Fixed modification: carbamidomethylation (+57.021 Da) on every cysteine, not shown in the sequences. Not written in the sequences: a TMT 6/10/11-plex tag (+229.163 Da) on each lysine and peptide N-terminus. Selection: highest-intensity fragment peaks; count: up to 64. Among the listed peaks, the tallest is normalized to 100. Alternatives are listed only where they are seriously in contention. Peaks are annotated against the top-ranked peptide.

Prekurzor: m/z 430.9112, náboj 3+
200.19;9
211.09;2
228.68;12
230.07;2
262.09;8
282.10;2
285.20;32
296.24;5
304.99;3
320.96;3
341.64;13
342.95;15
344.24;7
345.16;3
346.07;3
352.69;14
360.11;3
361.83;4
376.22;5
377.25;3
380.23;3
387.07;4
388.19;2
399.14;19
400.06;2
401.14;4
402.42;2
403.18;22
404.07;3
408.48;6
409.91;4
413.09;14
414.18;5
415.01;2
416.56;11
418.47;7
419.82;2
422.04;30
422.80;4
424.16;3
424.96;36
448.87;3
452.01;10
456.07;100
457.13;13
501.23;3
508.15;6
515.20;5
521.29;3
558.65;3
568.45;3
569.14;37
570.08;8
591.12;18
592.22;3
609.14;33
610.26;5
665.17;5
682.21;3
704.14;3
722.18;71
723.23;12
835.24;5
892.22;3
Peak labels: [(262.09, "y2"), (399.14, "y3"), (200.19, "y3++"), (456.07, "y4"), (228.68, "y4++"), (569.14, "y5"), (285.20, "y5++"), (682.21, "y6"), (341.64, "y6++"), (508.15, "b2"), (609.14, "b3"), (722.18, "b4"), (835.24, "b5"), (892.22, "b6"), (515.20, "b7++"), (591.12, "b3-H2O"), (352.69, "b4-H2O++"), (424.96, "precursor-H2O+++"), (400.06, "y3 iso1"), (457.13, "y4 iso1"), (570.08, "y5 iso1"), (592.22, "b3-H2O iso1"), (610.26, "b3 iso1"), (723.23, "b4 iso1")]
First choice: FMTLLGHSR (0.99)
Monoisotopic mass: 1289.7117 Da; Bonds covered: 6 of 8; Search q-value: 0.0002; Species: Mus musculus; Order not fixed by the main ion series: F1-M2, S8-R9

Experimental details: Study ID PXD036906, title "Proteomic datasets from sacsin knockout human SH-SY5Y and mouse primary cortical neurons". Sample species: Mus musculus. The sample was digested using trypsin. Peptides were fragmented with CID. Low-resolution MS/MS; allow 0.5 m/z on fragment masses.